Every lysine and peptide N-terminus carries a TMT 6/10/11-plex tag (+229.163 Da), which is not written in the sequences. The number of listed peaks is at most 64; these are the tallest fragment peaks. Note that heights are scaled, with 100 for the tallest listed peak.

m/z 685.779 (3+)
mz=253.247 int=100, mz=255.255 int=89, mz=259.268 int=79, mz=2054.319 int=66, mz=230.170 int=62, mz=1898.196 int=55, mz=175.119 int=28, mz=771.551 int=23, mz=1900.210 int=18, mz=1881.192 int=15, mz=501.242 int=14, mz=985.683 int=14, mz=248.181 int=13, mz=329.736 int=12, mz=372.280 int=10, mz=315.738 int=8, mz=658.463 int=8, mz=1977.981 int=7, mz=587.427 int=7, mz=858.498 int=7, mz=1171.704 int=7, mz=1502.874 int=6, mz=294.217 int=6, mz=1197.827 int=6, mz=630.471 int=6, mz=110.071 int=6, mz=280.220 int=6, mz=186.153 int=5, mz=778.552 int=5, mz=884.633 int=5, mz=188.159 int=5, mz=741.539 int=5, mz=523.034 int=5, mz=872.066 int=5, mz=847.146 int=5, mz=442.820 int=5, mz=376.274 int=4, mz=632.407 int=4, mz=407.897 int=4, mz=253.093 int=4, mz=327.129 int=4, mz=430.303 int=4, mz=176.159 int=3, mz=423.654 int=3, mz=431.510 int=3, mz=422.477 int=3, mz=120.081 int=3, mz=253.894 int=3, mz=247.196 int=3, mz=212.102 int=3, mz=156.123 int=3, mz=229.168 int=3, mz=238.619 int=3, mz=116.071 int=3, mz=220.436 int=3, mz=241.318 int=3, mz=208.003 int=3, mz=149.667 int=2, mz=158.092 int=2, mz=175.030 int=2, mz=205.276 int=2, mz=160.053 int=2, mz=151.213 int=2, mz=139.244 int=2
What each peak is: {"175.119": "y1 +R", "501.242": "y4 +PND", "858.498": "y5 +K", "1171.704": "y8 +TVL", "587.427": "b1 +K", "294.217": "b1^2", "658.463": "b2 +A", "329.736": "b2^2", "771.551": "b3 +I", "884.633": "b4 +L", "442.820": "b4^2", "985.683": "b5 +T", "1197.827": "b7 +VL", "158.092": "y1-NH3", "630.471": "a2", "327.129": "PND internal", "230.170": "whole tag"}
ID: KAILTVLKPNDR
Probability: 99%
Other possibilities: none in contention
Modifications: only the fixed ones
Elemental formula: C85[13C]12H170N21[15N]3O23
Share of listed intensity explained: 27%
Measured neutral mass: 2054.315 Da
Stretches of unproven order: V6-L7, P9-D11

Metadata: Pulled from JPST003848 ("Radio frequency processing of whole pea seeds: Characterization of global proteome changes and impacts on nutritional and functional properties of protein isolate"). The sample was obtained from Lathyrus oleraceus subsp. oleraceus. Yellow pea seeds were treated with radio frequency processing and the protein isolate was analysed by TMT-labelled global proteomics. Runs are fractions of two TMT plexes; the mixed conditions are labelled within each run. Sample conditions: material: seed protein isolate. Proteolysis: trypsin. Recorded on Q Exactive.